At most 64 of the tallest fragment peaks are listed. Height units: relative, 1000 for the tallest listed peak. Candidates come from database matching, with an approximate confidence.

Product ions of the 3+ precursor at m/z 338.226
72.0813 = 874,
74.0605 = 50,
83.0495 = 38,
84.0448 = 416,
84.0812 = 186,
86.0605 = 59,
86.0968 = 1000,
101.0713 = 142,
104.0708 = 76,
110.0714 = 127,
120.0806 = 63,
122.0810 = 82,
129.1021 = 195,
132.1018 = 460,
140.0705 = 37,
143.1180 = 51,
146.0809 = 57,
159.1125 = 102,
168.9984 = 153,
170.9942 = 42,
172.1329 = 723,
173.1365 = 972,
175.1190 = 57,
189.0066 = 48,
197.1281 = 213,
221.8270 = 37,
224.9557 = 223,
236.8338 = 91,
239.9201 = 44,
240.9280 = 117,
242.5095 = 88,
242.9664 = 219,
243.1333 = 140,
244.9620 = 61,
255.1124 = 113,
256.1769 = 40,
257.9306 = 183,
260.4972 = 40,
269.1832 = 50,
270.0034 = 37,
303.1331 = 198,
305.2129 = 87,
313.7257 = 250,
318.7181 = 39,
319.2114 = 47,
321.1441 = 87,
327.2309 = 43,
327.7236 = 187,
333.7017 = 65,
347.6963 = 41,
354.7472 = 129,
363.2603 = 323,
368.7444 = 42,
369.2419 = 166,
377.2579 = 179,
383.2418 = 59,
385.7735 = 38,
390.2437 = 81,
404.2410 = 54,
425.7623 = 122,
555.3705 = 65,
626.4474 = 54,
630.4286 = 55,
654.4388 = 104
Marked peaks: [(132.1018, "y1"), (555.3705, "b5"), (654.4388, "b6"), (327.7236, "b6²⁺"), (377.2579, "b7²⁺"), (243.1333, "y2-NH3"), (269.1832, "b5-H2O²⁺"), (318.7181, "b6-H2O²⁺"), (319.2114, "b6-NH3²⁺"), (368.7444, "b7-NH3²⁺"), (626.4474, "a6"), (72.0813, "Imm-V"), (84.0448, "Imm-Q-NH3"), (84.0812, "Imm-K-NH3"), (86.0968, "Imm-L/I"), (101.0713, "Imm-Q")]
ID: KRAKAVVQL
Confidence in the match: 98%
Modifications: none; Calculated monoisotopic mass: 1011.6553 Da; Intensity explained: 39%; Bond coverage: 4 of 8; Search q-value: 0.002; From protein: Plectin (PLEC, Q15149); Position in protein: 923-931; Protein's organism: Homo sapiens; Residues the ladder does not order: K1-A5

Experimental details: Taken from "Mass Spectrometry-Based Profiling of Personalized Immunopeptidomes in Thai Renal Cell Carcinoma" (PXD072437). The origin of the sample is Homo sapiens. Recorded for this sample: material: kidney tumour tissue; clinical group: renal cell carcinoma; extract: HLA class I immunopeptides (W6/32 immunoprecipitation); fraction: 1. Digestion enzyme: none used. Analysis was carried out on Q Exactive HF.